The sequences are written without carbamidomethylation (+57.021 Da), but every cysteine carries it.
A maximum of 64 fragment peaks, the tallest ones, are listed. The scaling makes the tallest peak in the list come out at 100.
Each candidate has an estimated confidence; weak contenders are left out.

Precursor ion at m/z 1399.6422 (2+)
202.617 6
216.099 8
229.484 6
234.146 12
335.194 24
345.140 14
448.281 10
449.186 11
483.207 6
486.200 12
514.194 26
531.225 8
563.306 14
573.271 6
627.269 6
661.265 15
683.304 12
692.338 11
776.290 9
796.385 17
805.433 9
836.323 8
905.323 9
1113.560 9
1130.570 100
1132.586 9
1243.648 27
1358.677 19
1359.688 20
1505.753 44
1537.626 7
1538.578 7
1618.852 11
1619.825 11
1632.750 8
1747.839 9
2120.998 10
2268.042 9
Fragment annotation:
y2	234.146
y3	335.194
y4	448.281
y5	563.306
y6	692.338
y7	805.433
y10	1130.570
y11	1243.648
y12	1358.677
y13	1505.753
y14	1618.852
y18	2120.998
y19	2268.042
b2	216.099
b3	345.140
b4	531.225
y10-NH3	1113.560
b4-NH3	514.194
b5-NH3	661.265
b6-NH3	776.290
b7-NH3	905.323
b12-H2O	1537.626
b12-NH3	1538.578
WFD internal	449.186
PNNLED internal	683.304
y12 M+1	1359.688
Suggested sequence: QSEWFDEEEIFDLPNNLEDITSK
ID confidence: high
PTMs: none
Precursor error: +3.3 ppm
Bonds covered: 15 of 22
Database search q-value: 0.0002
Neutral mass: 2797.270 Da

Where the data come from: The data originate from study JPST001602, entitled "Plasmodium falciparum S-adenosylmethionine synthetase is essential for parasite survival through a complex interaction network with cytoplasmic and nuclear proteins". The sample: organism: Plasmodium falciparum; strain: NF54; extract: streptavidin pull-down of biotinylated proteins; method: nanoLC-MS/MS Orbitrap Exploris 480 DDA positive mode. The digestion used trypsin. Tandem mass spectra were obtained by HCD.